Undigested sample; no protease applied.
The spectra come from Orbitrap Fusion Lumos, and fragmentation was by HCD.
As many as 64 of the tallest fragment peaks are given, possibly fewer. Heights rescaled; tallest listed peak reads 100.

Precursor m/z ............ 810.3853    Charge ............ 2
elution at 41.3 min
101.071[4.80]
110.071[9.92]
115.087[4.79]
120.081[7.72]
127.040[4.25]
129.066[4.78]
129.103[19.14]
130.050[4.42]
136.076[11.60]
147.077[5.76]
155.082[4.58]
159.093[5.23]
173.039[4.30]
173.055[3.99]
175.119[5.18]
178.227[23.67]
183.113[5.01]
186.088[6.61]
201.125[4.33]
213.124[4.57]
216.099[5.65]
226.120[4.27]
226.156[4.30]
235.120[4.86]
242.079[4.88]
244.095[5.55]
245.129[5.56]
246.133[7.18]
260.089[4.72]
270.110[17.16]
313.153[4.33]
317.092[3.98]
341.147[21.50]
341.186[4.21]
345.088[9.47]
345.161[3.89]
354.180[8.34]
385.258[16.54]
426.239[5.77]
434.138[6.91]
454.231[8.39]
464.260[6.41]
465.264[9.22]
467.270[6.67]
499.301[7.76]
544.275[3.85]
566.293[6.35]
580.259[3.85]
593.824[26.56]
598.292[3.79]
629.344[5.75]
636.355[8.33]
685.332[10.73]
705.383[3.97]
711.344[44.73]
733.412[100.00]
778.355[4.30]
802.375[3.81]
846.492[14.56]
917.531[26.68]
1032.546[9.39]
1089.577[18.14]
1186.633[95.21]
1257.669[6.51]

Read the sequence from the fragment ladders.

The 2+ precursor ion, m/z 810.3853, has neutral mass 1618.756 Da.

The y ions, taken from the C-terminus, build up from water plus a proton (19.018):
y1 175.119: +156.101 = R
y3 385.258: +210.139 = possibly L/I + P (order not shown)
y4 499.301: +114.043 = N
y5 636.355: +137.054 = H
y6 733.412: +97.057 = P
y7 846.492: +113.080 = L/I
y8 917.531: +71.039 = A
y9 1032.546: +115.015 = D
y10 1089.577: +57.031 = G
y11 1186.633: +97.056 = P
y12 1257.669: +71.036 = A
Last y ion to whole peptide (MH+): 362.09 = an unresolved gap

Reading, N- to C-terminus: (362.09 Da)APGDALPHN(210.139 Da)R (unresolved stretches are given as masses). Each L may be isoleucine.

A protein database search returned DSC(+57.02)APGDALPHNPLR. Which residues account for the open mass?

The gap of 362.09 is DSC(+57.02), calculated 362.090.
The gap of 210.139 is PL, calculated 210.137.
Its calculated mass is 1618.752 Da, and the precursor gives 1618.756.

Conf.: 99%
Fragment annotation: y6 = 733.412 | y11 = 1186.633 | y8 = 917.531 | y11²⁺ = 593.824 | int. APGD = 341.147 | y10 = 1089.577 | int. PGD = 270.110 | y3 = 385.258 | y7 = 846.492 | imm H = 110.071 | b3-H2O = 345.088 | y9 = 1032.546 | int. PGDAL = 454.231 | y5 = 636.355 | y4 = 499.301 | b4 = 434.138 | y12 = 1257.669 | y12²⁺ = 629.344 | y1 = 175.119 | int. PH = 235.120 | int. PG = 155.082 | int. APG = 226.120 | int. GD = 173.055